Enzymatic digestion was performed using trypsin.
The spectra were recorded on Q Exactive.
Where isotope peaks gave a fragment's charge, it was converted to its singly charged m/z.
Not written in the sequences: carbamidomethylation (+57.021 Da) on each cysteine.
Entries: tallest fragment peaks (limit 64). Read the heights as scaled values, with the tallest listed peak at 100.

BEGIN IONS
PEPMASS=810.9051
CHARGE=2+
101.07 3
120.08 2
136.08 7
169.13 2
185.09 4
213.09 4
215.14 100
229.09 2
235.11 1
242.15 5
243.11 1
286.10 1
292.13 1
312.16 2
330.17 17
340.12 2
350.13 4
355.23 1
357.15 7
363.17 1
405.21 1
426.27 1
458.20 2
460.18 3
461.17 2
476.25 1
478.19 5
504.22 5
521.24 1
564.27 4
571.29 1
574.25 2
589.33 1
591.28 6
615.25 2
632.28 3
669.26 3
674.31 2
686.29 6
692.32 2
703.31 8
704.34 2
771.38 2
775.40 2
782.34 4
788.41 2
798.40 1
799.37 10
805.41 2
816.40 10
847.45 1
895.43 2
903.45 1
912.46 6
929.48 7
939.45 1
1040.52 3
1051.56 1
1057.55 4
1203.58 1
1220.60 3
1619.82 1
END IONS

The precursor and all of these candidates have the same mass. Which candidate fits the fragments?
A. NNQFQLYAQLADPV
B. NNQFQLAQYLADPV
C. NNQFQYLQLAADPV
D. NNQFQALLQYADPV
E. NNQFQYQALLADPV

D = NNQFQALLQYADPV.

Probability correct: 0.99
Matched peaks:
- 101.07: Imm-Q
- 120.08: Imm-F
- 136.08: Imm-Y
- 185.09: internal-DP-CO
- 213.09: internal-DP
- 215.14: y2
- 229.09: b2
- 235.11: internal-YA
- 242.15: internal-LQ
- 243.11: internal-NQ
- 292.13: internal-QY
- 312.16: y3-H2O
- 330.17: y3
- 340.12: b3-NH3
- 350.13: internal-YAD
- 355.23: internal-LLQ
- 357.15: b3
- 363.17: internal-QYA
- 405.21: internal-LQY
- 426.27: internal-QALL
- 476.25: internal-LQYA
- 478.19: internal-QYAD
- 504.22: b4
- 564.27: y5
- 615.25: b5-NH3
- 632.28: b5
- 686.29: b6-NH3
- 692.32: y6
- 703.31: b6
- 788.41: a7
- 799.37: b7-NH3
- 805.41: y7
- 816.40: b7
- 912.46: b8-NH3
- 929.48: b8
- 1040.52: b9-NH3
- 1057.55: b9
- 1203.58: b10-NH3
- 1220.60: b10